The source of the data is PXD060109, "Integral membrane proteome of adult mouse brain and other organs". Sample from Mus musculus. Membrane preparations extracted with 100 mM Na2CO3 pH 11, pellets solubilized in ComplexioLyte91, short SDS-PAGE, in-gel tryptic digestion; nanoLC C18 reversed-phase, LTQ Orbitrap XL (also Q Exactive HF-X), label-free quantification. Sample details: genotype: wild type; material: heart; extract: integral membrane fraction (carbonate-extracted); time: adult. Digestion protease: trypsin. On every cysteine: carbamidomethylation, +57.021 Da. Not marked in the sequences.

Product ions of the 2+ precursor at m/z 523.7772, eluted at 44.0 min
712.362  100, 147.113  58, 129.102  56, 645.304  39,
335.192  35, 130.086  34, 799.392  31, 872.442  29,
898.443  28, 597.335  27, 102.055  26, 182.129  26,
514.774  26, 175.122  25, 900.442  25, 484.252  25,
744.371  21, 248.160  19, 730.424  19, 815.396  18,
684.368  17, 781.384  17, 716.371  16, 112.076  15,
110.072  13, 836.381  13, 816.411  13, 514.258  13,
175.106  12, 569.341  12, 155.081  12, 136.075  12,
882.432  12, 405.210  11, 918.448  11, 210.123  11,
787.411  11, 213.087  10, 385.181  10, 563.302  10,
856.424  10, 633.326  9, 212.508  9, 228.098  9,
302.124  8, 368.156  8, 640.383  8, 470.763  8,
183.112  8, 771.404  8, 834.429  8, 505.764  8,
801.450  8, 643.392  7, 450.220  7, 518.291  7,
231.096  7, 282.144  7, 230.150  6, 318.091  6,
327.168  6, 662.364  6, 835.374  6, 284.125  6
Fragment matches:
ion	m/z
Imm-E	102.06
y1-H2O	129.10
y1-NH3	130.09
y1	147.11
y2-H2O	230.15
y2	248.16
y3	335.19
b3-NH3	368.16
b3	385.18
y4	450.22
b4	484.25
precursor-H2O(2+)	514.77
y5	563.30
a5	569.34
b5	597.34
a6	684.37
b6	712.36
a7	771.40
b7-H2O	781.38
b7	799.39
a8	872.44
b8-H2O	882.43
b8	900.44
Likeliest peptide: [+27.9949]-RAEVLDSTK (confidence 80%)
Observed mass: 1045.540 Da